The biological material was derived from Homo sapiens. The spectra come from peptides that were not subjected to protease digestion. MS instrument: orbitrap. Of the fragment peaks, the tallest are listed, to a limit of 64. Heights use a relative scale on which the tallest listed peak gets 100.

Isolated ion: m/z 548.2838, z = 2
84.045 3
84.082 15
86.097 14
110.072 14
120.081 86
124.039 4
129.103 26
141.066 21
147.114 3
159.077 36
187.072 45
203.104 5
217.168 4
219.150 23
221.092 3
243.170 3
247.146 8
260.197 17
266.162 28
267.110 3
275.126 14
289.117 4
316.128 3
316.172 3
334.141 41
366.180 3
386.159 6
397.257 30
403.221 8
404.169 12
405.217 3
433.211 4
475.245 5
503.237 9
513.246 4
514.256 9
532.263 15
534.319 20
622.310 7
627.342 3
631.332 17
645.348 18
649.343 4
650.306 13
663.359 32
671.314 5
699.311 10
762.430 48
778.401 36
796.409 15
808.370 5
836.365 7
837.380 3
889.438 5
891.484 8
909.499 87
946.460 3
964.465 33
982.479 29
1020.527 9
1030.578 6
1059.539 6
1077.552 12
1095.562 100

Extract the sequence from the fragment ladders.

In neutral form, the 2+ precursor at m/z 548.2838 has a mass of 1094.553 Da.

The y ladder begins at 19.018 (water plus a proton) and is read from the C-terminus:
y2 260.197: +241.179 = a gap, perhaps K + L/I
y3 397.257: +137.060 = H
y4 534.319: +137.062 = H
y5 663.359: +129.040 = E
y6 762.430: +99.071 = V
y7 909.499: +147.069 = F
Subtract the last y ion from the whole peptide (MH+): 186.06 = a gap, perhaps W, or A + D, or E + G

b series, reading in from the N-terminus, initial value a proton (1.007):
b(n) 187.072: +186.065 = a gap, perhaps W, or A + D, or E + G
b(n) 334.141: +147.069 = F
b(n) 433.211: +99.070 = V
b(n) 699.311: +266.100 = a gap, perhaps E + H
b(n) 836.365: +137.054 = H
b(n) 964.465: +128.100 = K
Interval from the last b ion to the full peptide (MH+ less H2O): 113.08 = L/I

These singly charged ions give only part of the sequence: {186.065}FVEHHKL. Read L as L or I.

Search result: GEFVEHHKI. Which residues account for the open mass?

The gap of 186.065 is GE, calculated 186.064.
Its calculated mass is 1094.551 Da, and the precursor gives 1094.553.

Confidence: 99%
Ions assigned: 1095.562 (p), 909.499 (y7), 120.081 (imm(F)), 762.430 (y6), 187.072 (b2), 334.141 (b3), 159.077 (a2), 964.465 (b8), 663.359 (y5), 397.257 (y3), 266.162 (int. HK), 219.150 (int. FV-CO), 534.319 (y4), 645.348 (y5-H2O), 260.197 (y2), 532.263 (int. EHHK), 84.082 (imm(K-NH3)), 275.126 (int. HH), 86.097 (imm(L/I)), 110.072 (imm(H)), 404.169 (int. EHH), 699.311 (b6), 1020.527 (y8-H2O), 503.237 (int. VEHH), 403.221 (int. HHK), 247.146 (int. FV), 891.484 (y7-H2O), 836.365 (b7), 386.159 (int. EHH-H2O), 808.370 (a7), 671.314 (a6), 513.246 (int. FVEH), 433.211 (b4), 243.170 (y2-NH3), 366.180 (int. VEH), 267.110 (int. EH), 84.045 (imm(E-H2O)), 405.217 (a4), 316.128 (b3-H2O), 946.460 (b8-H2O)